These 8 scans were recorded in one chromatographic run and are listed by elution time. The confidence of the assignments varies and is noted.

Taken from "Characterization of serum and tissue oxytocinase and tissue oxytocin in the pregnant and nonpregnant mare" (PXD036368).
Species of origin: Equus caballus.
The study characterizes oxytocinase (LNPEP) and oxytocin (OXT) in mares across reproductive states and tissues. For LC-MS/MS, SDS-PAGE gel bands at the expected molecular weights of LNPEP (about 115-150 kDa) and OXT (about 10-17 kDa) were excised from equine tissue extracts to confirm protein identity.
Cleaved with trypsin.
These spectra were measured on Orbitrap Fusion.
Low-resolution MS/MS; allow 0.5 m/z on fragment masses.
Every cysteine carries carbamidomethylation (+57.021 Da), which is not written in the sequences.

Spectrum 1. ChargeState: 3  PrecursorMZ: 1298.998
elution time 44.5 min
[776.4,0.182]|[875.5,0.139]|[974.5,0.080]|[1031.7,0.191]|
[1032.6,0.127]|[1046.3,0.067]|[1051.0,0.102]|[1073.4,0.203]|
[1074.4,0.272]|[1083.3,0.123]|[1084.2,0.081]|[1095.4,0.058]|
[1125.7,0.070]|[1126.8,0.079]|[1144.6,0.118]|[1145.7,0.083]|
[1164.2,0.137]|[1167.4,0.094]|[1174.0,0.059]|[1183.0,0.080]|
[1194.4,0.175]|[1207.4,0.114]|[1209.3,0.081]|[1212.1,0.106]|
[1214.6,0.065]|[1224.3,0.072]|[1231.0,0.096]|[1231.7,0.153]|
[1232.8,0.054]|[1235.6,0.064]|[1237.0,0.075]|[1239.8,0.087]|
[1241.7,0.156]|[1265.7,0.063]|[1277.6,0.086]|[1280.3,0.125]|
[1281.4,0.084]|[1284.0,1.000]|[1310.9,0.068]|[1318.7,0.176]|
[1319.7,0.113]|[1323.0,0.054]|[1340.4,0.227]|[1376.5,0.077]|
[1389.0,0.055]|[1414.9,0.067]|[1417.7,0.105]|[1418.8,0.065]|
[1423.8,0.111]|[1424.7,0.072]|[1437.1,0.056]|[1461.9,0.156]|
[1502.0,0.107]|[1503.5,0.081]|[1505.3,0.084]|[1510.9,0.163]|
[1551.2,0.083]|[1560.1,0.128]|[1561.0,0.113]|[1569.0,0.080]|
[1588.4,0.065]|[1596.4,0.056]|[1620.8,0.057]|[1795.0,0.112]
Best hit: VNATLRP[Oxidation]GLAMAVNGSPEPCAQ[Deamidated]LLVSSIGVVGTAEENR
Match probability: 0.55
Other candidates: VNATLRPGLAM[Oxidation]AVNGSPEPCAQ[Deamidated]LLVSSIGVVGTAEENR (0.20); VNATLRPGLAM[Oxidation]AVN[Deamidated]GSPEPCAQLLVSSIGVVGTAEENR (0.10)
The site of the modification is ambiguous.
Protein's organism: Equus caballus
What each peak is for the leading candidate:
776.4 y7
875.5 y8
974.5 y9
1031.7 y10
1032.6 y10 isotope
1051.0 y20^2+
1144.6 y11
1145.7 y11 isotope
1164.2 y22^2+
1183.0 b23^2+
1214.6 y12-NH3
1231.7 y12
1232.8 y12 isotope
1239.8 b24^2+
1280.3 b25-H2O^2+
1284.0 y25-H2O^2+
1310.9 b13
1318.7 y13
1319.7 y13 isotope
1376.5 b27^2+
1417.7 y14
1418.8 y14 isotope
1423.8 b28-H2O^2+
1502.0 b30-H2O^2+
1510.9 b30^2+
1569.0 b16
1620.8 y32^2+
1795.0 b18

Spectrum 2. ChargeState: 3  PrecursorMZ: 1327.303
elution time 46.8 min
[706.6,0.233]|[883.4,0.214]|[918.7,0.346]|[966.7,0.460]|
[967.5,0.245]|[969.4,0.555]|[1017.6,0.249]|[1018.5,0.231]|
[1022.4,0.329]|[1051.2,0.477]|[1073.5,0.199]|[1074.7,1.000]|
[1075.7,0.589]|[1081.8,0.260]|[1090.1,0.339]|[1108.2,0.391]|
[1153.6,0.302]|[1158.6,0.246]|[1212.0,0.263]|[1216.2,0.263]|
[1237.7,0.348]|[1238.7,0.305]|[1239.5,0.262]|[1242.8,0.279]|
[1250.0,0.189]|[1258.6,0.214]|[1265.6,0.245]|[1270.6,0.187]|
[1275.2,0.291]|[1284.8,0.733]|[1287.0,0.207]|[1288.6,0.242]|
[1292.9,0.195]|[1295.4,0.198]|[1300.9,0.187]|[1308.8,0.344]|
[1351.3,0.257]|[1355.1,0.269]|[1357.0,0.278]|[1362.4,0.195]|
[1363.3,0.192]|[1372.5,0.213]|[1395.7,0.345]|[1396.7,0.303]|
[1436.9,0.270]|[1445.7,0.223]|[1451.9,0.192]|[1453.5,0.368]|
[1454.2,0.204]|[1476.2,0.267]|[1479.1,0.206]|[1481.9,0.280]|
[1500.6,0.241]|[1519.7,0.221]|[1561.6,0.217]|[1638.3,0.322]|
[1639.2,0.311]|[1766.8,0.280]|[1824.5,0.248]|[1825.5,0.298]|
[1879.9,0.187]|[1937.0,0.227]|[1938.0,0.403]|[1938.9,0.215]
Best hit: YM[Oxidation]GSHIPESPLQFYVNYPN[Deamidated]SGSVSAYGPGLVYGVANK
Match probability: 0.65
Other candidates: n/a
What each peak is:
883.4 b15^2+
969.4 y20^2+
1017.6 y10
1022.4 b17^2+
1051.2 y21^2+
1074.7 y11
1075.7 y11 isotope
1108.2 y22^2+
1237.7 y12
1238.7 y12 isotope
1308.8 y13
1372.5 b25^2+
1395.7 y14
1396.7 y14 isotope
1453.5 b26^2+
1481.9 y28^2+
1638.3 y31^2+
1879.9 b16
1938.0 y20
1938.9 y20 isotope

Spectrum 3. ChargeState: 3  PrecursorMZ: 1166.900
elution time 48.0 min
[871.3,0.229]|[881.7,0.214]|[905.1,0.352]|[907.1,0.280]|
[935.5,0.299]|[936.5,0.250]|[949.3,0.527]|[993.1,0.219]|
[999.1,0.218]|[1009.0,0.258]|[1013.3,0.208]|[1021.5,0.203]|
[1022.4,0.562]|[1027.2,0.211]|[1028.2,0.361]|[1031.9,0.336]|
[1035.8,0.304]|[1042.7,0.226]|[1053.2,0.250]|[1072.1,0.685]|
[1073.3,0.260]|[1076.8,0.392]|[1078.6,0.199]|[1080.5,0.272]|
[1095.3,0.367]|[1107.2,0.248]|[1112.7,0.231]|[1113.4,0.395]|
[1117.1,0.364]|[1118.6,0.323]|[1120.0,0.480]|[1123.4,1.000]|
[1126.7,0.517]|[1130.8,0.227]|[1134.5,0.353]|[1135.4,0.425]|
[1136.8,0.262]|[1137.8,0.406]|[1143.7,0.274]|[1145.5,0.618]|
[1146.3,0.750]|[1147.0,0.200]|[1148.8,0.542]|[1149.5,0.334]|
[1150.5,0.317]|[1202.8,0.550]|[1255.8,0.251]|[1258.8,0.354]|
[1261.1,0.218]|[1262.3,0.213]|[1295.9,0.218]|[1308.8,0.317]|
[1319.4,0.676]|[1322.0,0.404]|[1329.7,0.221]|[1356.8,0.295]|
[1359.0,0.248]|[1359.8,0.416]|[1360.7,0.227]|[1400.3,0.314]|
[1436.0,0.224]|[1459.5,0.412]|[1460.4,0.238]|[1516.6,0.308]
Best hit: LPELQSITTELCYNVNWTAESLPSAEEM[Oxidation]KK with an M+1 precursor
Match probability: 0.50
Other candidates: LPELQSITTELCYNVNWTAESLP[Oxidation]SAEEMKK with an M+1 precursor (0.10)
The site of the modification is ambiguous.
What each peak is for the leading candidate:
881.7 b15^2+
935.5 y8
1031.9 b17^2+
1112.7 b10
1135.4 y10
1308.8 y22^2+
1359.0 y23^2+
1459.5 y25^2+

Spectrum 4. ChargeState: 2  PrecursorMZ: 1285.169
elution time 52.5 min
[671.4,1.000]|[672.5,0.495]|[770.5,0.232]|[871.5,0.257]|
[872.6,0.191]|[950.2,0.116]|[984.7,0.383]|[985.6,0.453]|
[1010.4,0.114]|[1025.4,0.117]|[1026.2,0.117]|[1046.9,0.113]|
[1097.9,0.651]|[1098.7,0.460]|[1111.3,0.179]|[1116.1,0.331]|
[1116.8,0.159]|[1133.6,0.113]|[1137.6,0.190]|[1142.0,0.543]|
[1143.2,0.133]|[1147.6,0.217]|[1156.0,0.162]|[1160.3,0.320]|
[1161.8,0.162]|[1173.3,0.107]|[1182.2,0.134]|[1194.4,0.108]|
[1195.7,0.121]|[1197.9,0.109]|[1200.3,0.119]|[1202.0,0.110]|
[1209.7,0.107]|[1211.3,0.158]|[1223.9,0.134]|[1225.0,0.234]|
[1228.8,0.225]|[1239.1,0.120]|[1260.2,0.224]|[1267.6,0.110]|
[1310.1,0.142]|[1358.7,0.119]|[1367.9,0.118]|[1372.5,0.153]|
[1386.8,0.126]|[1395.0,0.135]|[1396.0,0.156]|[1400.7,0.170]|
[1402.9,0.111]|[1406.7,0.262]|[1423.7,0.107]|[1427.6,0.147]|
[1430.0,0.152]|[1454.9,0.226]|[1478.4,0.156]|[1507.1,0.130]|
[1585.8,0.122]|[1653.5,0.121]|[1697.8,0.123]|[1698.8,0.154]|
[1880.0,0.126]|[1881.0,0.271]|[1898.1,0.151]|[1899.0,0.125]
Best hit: ESSAPWGELATDNIILTVPTANLR with an M+1 precursor
Match probability: 0.70
Other candidates: ESSAPWGELATDNIILTVPTAN[Deamidated]LR (0.15); ESSAPWGELATDN[Deamidated]IILTVPTANLR (0.05)
Either deamidation, or the instrument picked a heavier isotope.
What each peak is for the leading candidate:
671.4 y6
672.5 y6 isotope
770.5 y7
871.5 y8
984.7 y9
1097.9 y20^2+
1358.7 b13
1697.8 b16
1698.8 b16 isotope
1880.0 b18-H2O
1881.0 b18-NH3
1898.1 b18
1899.0 b18 isotope

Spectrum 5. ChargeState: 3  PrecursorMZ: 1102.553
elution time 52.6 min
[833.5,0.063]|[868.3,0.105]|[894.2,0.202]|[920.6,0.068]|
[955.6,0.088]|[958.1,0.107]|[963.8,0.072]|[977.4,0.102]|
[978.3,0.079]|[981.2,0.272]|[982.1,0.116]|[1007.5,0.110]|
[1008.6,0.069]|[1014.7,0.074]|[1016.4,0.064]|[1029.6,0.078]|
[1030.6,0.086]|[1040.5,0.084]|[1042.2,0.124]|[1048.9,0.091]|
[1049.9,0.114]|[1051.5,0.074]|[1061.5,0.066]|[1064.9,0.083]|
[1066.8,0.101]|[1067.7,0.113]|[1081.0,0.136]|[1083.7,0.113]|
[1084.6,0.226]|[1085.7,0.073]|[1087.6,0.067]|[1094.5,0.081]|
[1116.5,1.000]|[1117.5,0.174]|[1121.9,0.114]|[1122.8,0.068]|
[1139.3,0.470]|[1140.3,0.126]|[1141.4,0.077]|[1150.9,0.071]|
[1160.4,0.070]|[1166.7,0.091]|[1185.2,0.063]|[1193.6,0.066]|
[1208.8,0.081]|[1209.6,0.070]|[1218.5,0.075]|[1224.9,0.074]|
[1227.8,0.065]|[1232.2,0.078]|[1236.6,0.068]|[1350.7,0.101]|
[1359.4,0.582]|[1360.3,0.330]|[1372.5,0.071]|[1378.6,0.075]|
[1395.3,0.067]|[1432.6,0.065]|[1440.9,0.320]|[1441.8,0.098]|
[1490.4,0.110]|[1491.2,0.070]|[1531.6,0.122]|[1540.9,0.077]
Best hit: LLVVYPWTQRFFDNFGNLSSSSAIM[Oxidation]GNPK with an M+1 precursor
Match probability: 0.75
Other candidates: LLVVYPWTQRFFDNFGNLSSSSAIMGNP[Oxidation]K with an M+1 precursor (0.10)
The site of the modification is ambiguous.
Protein's organism: Equus caballus
What each peak is for the leading candidate:
920.6 y9
1007.5 y10
1008.6 y10 isotope
1040.5 b17-H2O^2+
1049.9 b17^2+
1064.9 y28^3+
1094.5 y11
1208.8 y22-H2O^2+
1236.6 b21^2+
1359.4 y24^2+
1378.6 y14
1440.9 y25^2+
1490.4 y26^2+
1531.6 b27^2+

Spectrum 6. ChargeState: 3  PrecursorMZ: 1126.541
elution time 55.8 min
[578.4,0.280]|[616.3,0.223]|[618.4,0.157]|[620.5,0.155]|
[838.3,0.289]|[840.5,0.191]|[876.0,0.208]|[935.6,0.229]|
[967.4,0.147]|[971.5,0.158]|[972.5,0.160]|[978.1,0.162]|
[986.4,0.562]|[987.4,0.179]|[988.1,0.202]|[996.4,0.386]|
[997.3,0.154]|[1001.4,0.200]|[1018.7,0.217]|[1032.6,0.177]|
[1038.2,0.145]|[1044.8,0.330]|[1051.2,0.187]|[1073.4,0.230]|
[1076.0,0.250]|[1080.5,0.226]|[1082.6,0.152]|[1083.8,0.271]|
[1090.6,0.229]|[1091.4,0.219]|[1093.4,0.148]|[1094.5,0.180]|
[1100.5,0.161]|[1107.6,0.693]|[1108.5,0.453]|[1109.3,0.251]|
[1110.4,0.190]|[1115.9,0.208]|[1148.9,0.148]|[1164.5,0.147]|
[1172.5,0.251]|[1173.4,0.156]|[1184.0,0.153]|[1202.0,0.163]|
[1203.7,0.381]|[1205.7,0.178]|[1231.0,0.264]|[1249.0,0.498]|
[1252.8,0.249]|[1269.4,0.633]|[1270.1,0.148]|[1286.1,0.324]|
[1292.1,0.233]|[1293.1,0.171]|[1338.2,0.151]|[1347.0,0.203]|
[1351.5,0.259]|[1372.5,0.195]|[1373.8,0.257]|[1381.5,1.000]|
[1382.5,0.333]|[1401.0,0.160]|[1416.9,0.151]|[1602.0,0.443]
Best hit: GGLFVAAPEEPSLSSM[Oxidation]VSEEDIQFYVQQFR with an M+1 precursor
Match probability: 0.80
Other candidates: GGLFVAAPEEP[Oxidation]SLSSMVSEEDIQFYVQQFR with an M+1 precursor (0.10)
The site of the modification is ambiguous.
Protein's organism: Equus caballus
What each peak is for the leading candidate:
578.4 y4
616.3 b7
840.5 y6
971.5 b10
1203.7 y20^2+
1269.4 b24^2+
1381.5 y23^2+
1416.9 y24^2+
1602.0 b29^2+ or y12

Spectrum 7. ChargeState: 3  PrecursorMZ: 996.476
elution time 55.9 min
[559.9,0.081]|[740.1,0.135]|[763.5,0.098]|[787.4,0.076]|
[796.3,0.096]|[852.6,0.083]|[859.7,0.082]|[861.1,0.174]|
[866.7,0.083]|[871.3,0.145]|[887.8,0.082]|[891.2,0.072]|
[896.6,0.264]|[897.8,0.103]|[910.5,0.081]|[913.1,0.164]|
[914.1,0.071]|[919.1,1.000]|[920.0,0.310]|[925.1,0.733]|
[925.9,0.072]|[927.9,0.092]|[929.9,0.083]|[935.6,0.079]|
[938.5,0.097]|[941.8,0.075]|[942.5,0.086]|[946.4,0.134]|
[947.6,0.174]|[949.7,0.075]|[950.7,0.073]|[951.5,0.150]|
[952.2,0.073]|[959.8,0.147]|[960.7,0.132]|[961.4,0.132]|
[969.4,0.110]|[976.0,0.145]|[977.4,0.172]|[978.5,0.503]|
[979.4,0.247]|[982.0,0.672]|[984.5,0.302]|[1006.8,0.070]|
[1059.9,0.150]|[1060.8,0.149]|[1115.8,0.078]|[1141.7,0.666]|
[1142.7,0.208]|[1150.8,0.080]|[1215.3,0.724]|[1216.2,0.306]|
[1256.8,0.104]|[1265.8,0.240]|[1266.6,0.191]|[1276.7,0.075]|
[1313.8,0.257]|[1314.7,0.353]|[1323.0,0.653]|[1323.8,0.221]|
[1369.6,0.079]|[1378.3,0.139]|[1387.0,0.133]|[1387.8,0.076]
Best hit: DVQNTFYDIVAELGTM[Oxidation]EHAQAVDYIK with an M+1 precursor
Match probability: 0.85
Other candidates: n/a
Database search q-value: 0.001; Protein's organism: Equus caballus; Order not shown by the fragments: D1-V2, D8-I9, G14-K26
What each peak is:
740.1 y13^2+
787.4 y14-H2O^2+
796.3 y14^2+
861.1 y15^2+
896.6 y16^2+
925.1 y24^3+
946.4 y17^2+
1059.9 y19^2+
1141.7 y20^2+
1215.3 y21^2+
1265.8 y22^2+
1323.0 y23^2+
1387.0 y24^2+

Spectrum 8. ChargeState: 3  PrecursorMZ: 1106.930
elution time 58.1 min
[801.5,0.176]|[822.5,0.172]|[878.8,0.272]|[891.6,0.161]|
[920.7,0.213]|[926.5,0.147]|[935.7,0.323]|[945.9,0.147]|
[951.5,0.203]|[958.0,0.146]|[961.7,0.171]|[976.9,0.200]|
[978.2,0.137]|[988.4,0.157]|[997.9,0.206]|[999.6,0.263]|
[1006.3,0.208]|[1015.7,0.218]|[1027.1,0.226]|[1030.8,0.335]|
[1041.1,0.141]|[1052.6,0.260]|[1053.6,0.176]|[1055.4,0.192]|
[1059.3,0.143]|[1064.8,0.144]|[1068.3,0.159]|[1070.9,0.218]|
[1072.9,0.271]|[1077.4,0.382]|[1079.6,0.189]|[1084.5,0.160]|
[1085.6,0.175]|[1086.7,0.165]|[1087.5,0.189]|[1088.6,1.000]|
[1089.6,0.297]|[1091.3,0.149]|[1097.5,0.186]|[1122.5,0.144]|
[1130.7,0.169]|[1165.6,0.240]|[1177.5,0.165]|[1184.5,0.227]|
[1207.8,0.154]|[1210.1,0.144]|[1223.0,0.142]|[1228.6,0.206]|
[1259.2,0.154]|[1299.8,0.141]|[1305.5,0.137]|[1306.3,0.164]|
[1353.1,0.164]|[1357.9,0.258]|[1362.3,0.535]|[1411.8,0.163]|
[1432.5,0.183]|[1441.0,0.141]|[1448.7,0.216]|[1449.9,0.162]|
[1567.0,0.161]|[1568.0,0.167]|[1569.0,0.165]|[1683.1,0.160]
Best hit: KIITGGVQDLGDITTLEDPSVITEILSAYQK with an M+1 precursor
Match probability: 0.80
Other candidates: n/a
What each peak is:
822.5 y7
935.7 b18^2+
951.5 y8
1052.6 y9
1053.6 y9 isotope
1077.4 b21^2+
1165.6 y10
1305.5 b25^2+
1411.8 b14
1441.0 b28^2+
1448.7 y13
1449.9 y13 isotope